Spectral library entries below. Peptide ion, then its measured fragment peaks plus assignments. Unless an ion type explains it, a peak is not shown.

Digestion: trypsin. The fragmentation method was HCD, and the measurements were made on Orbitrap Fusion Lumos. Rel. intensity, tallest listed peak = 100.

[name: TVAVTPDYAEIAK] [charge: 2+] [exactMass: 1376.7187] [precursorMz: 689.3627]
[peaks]
> 129.102: 3 y1-H2O
> 136.075: 1 immonium Y
> 143.117: 11 int VA-CO
> 147.112: 2 y1
> 171.112: 10 int VA
> 173.128: 99 a2
> 185.091: 1 int PD-CO
> 200.138: 1 y2-H2O
> 201.086: 1 int AE
> 201.122: 72 b2
> 213.086: 4 int PD
> 218.149: 4 y2
> 254.149: 7 b3-H2O
> 270.180: 2 int VAV
> 272.159: 86 b3
> 314.133: 2 int TPD
> 314.170: 1 int AEI
> 331.233: 7 y3
> 343.233: 10 a4
> 353.217: 2 b4-H2O
> 364.149: 3 int YAE
> 371.227: 10 b4
> 376.149: 7 int PDY
> 442.264: 1 y4-H2O
> 444.280: 1 a5
> 447.186: 7 int PDYA
> 453.730: 21 y8^2
> 454.265: 3 b5-H2O
> 460.275: 10 y4
> 472.275: 5 b5
> 477.196: 3 int TPDY
> 477.233: 1 int YAEI
> 479.176: 2 int DYAE
> 495.249: 3 y9-H2O^2
> 504.254: 12 y9^2
> 531.312: 9 y5
> 544.783: 2 y10-H2O^2
> 576.228: 28 int PDYAE
> 580.301: 3 y11-H2O^2
> 694.373: 21 y6
> 809.400: 11 y7
> 888.441: 2 y8-H2O
> 889.431: 2 y8-NH3
> 906.451: 100 y8
> 989.488: 3 y9-H2O
> 1007.499: 73 y9
> 1088.558: 1 y10-H2O
> 1106.567: 28 y10
> 1159.594: 3 y11-H2O
> 1177.603: 62 y11
//
Chance of being right: 0.99

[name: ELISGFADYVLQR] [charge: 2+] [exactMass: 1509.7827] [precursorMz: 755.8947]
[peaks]
> 136.075: 4 immonium Y
> 173.128: 2 int IS-CO
> 175.118: 8 y1
> 183.112: 1 int IS-H2O
> 199.180: 5 int LI-CO
> 201.122: 3 int IS
> 215.138: 41 a2
> 225.122: 9 b2-H2O
> 227.175: 3 int LI
> 240.133: 2 int ISG-H2O
> 243.133: 36 b2
> 258.144: 1 int ISG
> 286.150: 1 y2-NH3
> 292.128: 3 int SGF
> 303.176: 6 y2
> 334.138: 1 int FAD
> 338.206: 6 b3-H2O
> 356.217: 4 b3
> 363.165: 1 int SGFA
> 399.233: 2 y3-NH3
> 416.260: 9 y3
> 425.238: 3 b4-H2O
> 443.248: 1 b4
> 482.259: 3 b5-H2O
> 515.328: 7 y4
> 526.265: 2 y9-NH3^2
> 629.324: 2 b6-H2O
> 678.390: 26 y5
> 747.376: 13 p-NH3^2
> 793.417: 24 y6
> 864.453: 40 y7
> 1011.521: 18 y8
> 1051.514: 1 y9-NH3
> 1068.542: 43 y9
> 1137.561: 4 y10-H2O
> 1138.549: 3 y10-NH3
> 1155.573: 100 y10
> 1268.657: 22 y11
//
Chance of being right: 0.99

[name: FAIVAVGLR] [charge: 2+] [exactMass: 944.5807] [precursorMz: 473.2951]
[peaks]
> 120.080: 42 immonium F
> 157.132: 4 int AI-CO
> 175.118: 11 y1
> 185.127: 3 int AI
> 185.163: 14 int IV-CO
> 191.116: 36 a2
> 213.158: 5 int IV
> 219.111: 50 b2
> 284.196: 4 int AIV
> 328.196: 9 y3-NH3
> 332.194: 13 b3
> 345.222: 8 y3
> 427.264: 6 y4-NH3
> 444.290: 20 y4
> 498.299: 5 y5-NH3
> 515.327: 84 y5
> 614.394: 100 y6
> 727.478: 59 y7
> 798.514: 25 y8
//
Chance of being right: 0.99

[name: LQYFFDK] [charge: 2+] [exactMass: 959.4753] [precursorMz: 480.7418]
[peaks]
> 120.080: 34 immonium F
> 129.101: 36 y1-H2O
> 130.085: 21 y1-NH3
> 136.075: 30 immonium Y
> 147.112: 44 y1
> 214.154: 5 a2
> 225.122: 28 b2-NH3
> 242.149: 47 b2
> 244.128: 10 y2-H2O
> 245.112: 4 y2-NH3
> 262.138: 72 y2
> 263.101: 7 int FD
> 264.133: 5 int QY-CO
> 267.148: 8 int FF-CO
> 283.142: 51 int YF-CO
> 292.127: 8 int QY
> 295.142: 5 int FF
> 311.137: 46 int YF
> 377.216: 4 a3
> 391.195: 6 y3-H2O
> 405.211: 4 b3
> 409.206: 100 y3
> 410.169: 15 int FFD
> 415.195: 18 y6-H2O^2
> 439.195: 10 int QYF
> 458.205: 5 int YFF
> 556.273: 57 y4
> 573.231: 8 int YFFD
> 719.335: 98 y5
> 829.381: 12 y6-H2O
> 830.367: 55 y6-NH3
> 847.392: 22 y6
//
Chance of being right: 0.99

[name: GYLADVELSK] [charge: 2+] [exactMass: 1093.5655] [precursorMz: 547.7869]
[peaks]
> 129.101: 21 y1-H2O
> 130.085: 6 y1-NH3
> 136.075: 38 immonium Y
> 147.112: 11 y1
> 193.096: 100 a2
> 221.091: 40 b2
> 234.144: 17 y2
> 286.138: 5 int ADV
> 300.154: 6 int LAD
> 334.174: 15 b3
> 342.200: 3 int VEL
> 344.143: 6 int DVE
> 347.227: 19 y3
> 457.227: 5 int DVEL
> 458.259: 4 y4-H2O
> 476.269: 15 y4
> 575.337: 22 y5
> 690.363: 49 y6
> 743.387: 4 y7-H2O
> 761.399: 94 y7
> 874.483: 52 y8
//
Chance of being right: 0.99